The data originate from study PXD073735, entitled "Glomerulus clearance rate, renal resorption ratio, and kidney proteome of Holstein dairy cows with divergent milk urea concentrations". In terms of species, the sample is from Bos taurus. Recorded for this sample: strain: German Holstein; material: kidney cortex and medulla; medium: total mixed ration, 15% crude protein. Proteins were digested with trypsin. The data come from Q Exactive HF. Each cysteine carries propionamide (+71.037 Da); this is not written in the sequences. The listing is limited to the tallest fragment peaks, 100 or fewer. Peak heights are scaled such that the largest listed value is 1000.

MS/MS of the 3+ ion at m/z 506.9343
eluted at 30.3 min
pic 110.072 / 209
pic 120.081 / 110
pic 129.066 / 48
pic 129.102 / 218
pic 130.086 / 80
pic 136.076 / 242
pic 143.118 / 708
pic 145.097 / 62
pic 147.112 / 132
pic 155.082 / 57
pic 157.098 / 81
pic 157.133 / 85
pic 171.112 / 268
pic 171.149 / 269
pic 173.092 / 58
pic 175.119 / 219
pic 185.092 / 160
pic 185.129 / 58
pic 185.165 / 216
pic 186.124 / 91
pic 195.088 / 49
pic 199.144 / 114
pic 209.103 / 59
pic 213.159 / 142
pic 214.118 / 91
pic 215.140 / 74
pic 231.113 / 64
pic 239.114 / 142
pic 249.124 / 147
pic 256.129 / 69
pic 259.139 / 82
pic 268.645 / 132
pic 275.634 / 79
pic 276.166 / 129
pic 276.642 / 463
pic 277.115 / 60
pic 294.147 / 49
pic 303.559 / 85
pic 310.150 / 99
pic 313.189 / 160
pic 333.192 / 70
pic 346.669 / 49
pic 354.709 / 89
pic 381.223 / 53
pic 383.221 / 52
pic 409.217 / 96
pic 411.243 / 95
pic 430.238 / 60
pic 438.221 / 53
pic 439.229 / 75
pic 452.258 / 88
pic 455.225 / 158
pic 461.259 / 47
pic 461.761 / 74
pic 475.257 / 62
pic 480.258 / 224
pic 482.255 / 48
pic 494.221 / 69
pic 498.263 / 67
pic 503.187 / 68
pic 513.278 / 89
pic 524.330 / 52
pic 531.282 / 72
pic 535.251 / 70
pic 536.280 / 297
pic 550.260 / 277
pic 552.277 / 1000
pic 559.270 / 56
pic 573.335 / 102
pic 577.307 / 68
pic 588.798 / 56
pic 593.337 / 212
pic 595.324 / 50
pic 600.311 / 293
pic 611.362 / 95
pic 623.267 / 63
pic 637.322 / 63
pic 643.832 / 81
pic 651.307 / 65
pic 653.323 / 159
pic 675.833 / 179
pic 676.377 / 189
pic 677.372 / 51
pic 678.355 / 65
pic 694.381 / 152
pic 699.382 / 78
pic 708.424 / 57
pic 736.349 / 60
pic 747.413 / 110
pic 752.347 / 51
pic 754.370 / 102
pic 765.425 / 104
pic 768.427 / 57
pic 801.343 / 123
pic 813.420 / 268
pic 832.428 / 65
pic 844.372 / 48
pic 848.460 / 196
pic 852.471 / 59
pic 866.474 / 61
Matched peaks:
- y1, 175.119
- y2, 276.166
- y3, 439.229
- y4, 552.277
- y4 2+, 276.642
- y5, 653.323
- y6, 754.370
- b2, 171.112
- b4, 409.217
- b5, 480.258
- b6, 593.337
- b7, 694.381
- b8, 765.425
- b8 2+, 383.221
- b9, 866.474
- y2-NH3, 259.139
- y4-NH3, 535.251
- y8-NH3 2+, 455.225
- b7-H2O, 676.377
- b8-H2O, 747.413
- b9-H2O, 848.460
- b10-H2O 2+, 475.257
- a2, 143.118
- a4, 381.223
- a5, 452.258
- int. TA-CO, 145.097
- int. TA-H2O, 155.082
- int. AL-CO, 157.133
- int. TA, 173.092
- int. AL, 185.129
- int. HA, 209.103
- int. LT, 215.140
- int. TH, 239.114
- int. P[Oxidation]Y-CO, 249.124
- int. P[Oxidation]Y, 277.115
- int. THA, 310.150
- Imm-H, 110.072
- Imm-Y, 136.076
Assignment: AVTHALTATTP[Oxidation]YTR - more likely than not
Observed mass: 1517.781 Da